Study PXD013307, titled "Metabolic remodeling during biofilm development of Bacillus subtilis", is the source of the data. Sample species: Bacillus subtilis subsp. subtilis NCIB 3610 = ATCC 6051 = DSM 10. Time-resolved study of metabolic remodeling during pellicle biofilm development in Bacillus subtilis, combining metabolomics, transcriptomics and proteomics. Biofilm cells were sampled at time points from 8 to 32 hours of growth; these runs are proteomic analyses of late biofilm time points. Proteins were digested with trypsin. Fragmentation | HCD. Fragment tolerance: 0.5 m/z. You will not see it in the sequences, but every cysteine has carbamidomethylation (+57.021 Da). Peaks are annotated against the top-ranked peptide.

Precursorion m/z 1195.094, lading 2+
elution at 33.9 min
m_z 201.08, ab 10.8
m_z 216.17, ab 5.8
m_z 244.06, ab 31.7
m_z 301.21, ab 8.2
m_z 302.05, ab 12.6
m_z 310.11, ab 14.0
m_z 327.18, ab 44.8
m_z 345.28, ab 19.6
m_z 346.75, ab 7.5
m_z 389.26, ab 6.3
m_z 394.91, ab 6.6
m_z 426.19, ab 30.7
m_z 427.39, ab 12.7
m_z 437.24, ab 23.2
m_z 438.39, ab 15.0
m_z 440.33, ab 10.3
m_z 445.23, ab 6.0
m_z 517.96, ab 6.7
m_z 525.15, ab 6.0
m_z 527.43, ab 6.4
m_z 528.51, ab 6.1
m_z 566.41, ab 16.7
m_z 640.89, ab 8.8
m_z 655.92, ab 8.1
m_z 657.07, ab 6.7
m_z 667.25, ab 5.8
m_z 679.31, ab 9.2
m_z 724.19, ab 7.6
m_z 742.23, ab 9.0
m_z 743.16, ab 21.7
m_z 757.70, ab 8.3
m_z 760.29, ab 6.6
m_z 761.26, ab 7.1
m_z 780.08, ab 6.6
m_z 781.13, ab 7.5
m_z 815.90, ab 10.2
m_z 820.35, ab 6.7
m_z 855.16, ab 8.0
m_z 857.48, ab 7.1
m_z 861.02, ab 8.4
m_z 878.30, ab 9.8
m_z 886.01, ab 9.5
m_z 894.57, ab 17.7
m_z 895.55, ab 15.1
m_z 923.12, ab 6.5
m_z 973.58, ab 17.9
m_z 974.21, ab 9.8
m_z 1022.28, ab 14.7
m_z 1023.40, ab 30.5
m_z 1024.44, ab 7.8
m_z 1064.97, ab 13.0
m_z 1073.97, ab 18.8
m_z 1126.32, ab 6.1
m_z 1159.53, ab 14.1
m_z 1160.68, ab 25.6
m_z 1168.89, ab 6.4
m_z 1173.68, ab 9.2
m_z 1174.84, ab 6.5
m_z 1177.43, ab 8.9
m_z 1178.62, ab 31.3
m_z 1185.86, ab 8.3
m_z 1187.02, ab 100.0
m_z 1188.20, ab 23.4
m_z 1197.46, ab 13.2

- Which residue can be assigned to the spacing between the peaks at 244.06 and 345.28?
  Observed difference: 101.22. Matching residue: threonine (T). Residue mass: 101.05.

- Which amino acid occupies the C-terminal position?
  That is arginine (R).

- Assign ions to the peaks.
  437.24 (y3 +YVR), 566.41 (y4 +E), 679.31 (y5 +L), 894.57 (y7 +NT), 1022.28 (y8 +Q), 1159.53 (y9 +H), 923.12 (y15++), 1023.40 (y17++ +VT), 244.06 (b2 +NE), 345.28 (b3 +T), 760.29 (b7), 327.18 (b3-H2O), 426.19 (b4-H2O), 527.43 (b5-H2O), 742.23 (b7-H2O), 743.16 (b7-NH3), 216.17 (a2), 973.58 (a9 or y16++), 1187.02 (precursor-NH3++)

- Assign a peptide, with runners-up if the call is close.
  NETVTNTIQQTHQNTLEYVR (firm)

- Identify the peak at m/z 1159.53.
  Assignment for m/z 1159.53: y9, i.e. the last 9 residues (HQNTLEYVR), charge 1+.